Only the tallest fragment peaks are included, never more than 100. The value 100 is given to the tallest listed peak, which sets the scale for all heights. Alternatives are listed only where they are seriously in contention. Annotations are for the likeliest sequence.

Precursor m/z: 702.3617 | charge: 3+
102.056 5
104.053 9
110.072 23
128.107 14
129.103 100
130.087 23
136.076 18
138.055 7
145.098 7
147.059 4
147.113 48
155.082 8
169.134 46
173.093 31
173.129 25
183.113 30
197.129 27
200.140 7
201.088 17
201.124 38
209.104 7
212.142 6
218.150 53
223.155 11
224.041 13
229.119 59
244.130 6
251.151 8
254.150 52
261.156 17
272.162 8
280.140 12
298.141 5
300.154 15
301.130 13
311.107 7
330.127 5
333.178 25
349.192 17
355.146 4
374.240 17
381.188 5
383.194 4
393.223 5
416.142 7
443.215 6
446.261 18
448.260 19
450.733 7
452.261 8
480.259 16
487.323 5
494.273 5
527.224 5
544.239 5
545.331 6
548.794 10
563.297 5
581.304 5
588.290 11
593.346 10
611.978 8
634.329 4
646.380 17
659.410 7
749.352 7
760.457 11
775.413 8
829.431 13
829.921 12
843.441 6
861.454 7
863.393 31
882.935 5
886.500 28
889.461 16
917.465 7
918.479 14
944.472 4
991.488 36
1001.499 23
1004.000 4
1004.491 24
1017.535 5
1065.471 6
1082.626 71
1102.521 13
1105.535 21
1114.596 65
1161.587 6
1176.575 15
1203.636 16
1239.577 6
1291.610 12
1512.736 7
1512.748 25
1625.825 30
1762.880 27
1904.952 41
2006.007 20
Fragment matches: [(147.113, "y(1)"), (218.150, "y(2)"), (349.192, "y(3)"), (448.260, "y(4)"), (634.329, "y(6)"), (749.352, "y(7)"), (863.393, "y(8)"), (991.488, "y(9)"), (1161.587, "y(11)"), (581.304, "y(11)^2"), (1512.736, "y(14)"), (1625.825, "y(15)"), (1762.880, "y(16)"), (917.465, "y(17)^2"), (611.978, "y(17)^3"), (1904.952, "y(18)"), (2006.007, "y(19)"), (201.124, "b(2)"), (272.162, "b(3)"), (480.259, "b(5)"), (593.346, "b(6)"), (944.472, "b(9)"), (1001.499, "b(10)"), (1114.596, "b(11)"), (129.103, "y(1)-H2O"), (130.087, "y(1)-NH3"), (200.140, "y(2)-H2O"), (183.113, "b(2)-H2O"), (254.150, "b(3)-H2O"), (548.794, "b(11)-H2O^2"), (173.129, "a(2)"), (452.261, "a(5)"), (145.098, "int(TA-CO)"), (155.082, "int(TA-H2O)"), (173.093, "int(TA)"), (209.104, "int(AH)"), (223.155, "int(HI-CO)"), (244.130, "int(TAA)"), (251.151, "int(HI)"), (280.140, "int(AAH)"), (381.188, "int(TAAH)"), (393.223, "int(AAHI)"), (416.142, "int(NDAD)"), (104.053, "immonium M"), (110.072, "immonium H"), (136.076, "immonium Y")]
Top hit: VTAAHISTYGIKNDADVMAK (confident)
Modified residues: none
Molecular formula: C91H149N25O30S
Monoisotopic mass: 2104.0623 Da
Precursor mass error: +0.5 ppm
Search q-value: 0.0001
Source protein: UDP-N-acetylmuramoyl-L-alanyl-D-glutamate--2,6-diaminopimelate ligase (murE, Q03523)
Position in protein: 252-271
Measured neutral mass: 2104.063 Da

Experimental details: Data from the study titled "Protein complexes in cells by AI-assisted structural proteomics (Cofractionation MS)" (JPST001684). The material is from Bacillus subtilis subsp. subtilis str. 168. Sample conditions: strain: 168. Protease used: trypsin. Source instrument: Q Exactive.